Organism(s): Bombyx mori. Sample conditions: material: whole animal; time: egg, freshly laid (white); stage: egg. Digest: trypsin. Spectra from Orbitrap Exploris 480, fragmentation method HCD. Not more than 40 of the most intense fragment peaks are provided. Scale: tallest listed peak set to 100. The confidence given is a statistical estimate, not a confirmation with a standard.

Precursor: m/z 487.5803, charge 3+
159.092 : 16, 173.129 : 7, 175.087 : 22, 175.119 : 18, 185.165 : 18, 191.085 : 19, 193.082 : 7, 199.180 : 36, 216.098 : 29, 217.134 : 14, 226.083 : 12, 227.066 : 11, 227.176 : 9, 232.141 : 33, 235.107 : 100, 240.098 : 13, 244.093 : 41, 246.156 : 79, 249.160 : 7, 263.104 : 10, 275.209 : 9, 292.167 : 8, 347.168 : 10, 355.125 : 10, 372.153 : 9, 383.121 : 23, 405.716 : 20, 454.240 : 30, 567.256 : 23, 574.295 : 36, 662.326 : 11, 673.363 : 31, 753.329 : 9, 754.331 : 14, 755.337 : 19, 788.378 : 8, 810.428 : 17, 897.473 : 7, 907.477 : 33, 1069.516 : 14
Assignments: 175.119 (y1 +R), 246.156 (y2 +A), 574.295 (y5 +NVD), 673.363 (y6 +V), 810.428 (y7 +H), 405.716 (y7²⁺), 907.477 (y8 +P), 454.240 (y8²⁺), 263.104 (b2 +DF), 788.378 (b6), 235.107 (a2), 292.167 (int YK), 662.326 (int PHVNVD)
First choice: DFYKPHVNVDAR (99%)
Calculated monoisotopic mass: 1459.7208 Da | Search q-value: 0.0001 | Precursor neutral mass: 1459.719 Da | Residues whose order the peaks leave open: D1-F2, Y3-K4, N8-D10